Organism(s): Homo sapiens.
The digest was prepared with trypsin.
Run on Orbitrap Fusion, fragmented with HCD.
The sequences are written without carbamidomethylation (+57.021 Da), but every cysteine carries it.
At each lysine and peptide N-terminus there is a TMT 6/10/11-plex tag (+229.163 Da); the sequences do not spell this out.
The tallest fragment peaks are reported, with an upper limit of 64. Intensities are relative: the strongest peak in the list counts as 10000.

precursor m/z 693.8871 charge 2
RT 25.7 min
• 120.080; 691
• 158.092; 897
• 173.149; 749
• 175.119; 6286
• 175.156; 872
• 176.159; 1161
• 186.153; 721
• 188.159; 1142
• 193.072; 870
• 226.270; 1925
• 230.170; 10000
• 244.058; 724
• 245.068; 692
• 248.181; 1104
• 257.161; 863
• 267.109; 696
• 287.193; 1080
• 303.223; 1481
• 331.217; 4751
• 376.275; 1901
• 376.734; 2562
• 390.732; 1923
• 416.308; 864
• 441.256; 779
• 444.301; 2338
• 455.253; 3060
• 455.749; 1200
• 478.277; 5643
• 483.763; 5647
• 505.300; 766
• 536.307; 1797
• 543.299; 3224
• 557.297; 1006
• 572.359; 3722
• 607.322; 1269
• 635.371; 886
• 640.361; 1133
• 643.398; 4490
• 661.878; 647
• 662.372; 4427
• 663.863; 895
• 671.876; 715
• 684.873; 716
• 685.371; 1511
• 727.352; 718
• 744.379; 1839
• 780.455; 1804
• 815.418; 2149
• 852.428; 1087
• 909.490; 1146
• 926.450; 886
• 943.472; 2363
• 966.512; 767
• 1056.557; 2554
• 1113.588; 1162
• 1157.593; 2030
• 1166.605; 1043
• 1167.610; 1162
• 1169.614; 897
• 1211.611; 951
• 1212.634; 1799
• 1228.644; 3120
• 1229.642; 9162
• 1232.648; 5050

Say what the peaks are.
175.119 y1 +R, 478.277 y4 +GFV, 607.322 y5 +E, 744.379 y6 +H, 815.418 y7 +A, 943.472 y8 +Q, 1056.557 y9 +I, 331.217 b1 +T, 444.301 b2 +I, 572.359 b3 +Q, 643.398 b4 +A, 780.455 b5 +H, 390.732 b5²⁺, 909.490 b6 +E, 455.253 b6²⁺, 966.512 b7 +G, 483.763 b7²⁺, 1113.588 b8 +F, 557.297 b8²⁺, 158.092 y1-NH3, 257.161 y2-NH3, 727.352 y6-NH3, 926.450 y8-NH3, 303.223 a1, 416.308 a2, 685.371 precursor-NH3²⁺, 267.109 internal HE, 120.080 imm F, 230.170 whole tag

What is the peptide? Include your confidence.
- TIQAHEGFVR [99%]

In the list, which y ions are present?
y1, y4, y5, y6, y7, y8 and y9.

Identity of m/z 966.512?
At m/z 966.512: b7, corresponding to the first 7 residues (TIQAHEG), charge 1+.

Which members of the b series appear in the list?
b1, b2, b3, b4, b5, b6, b7 and b8.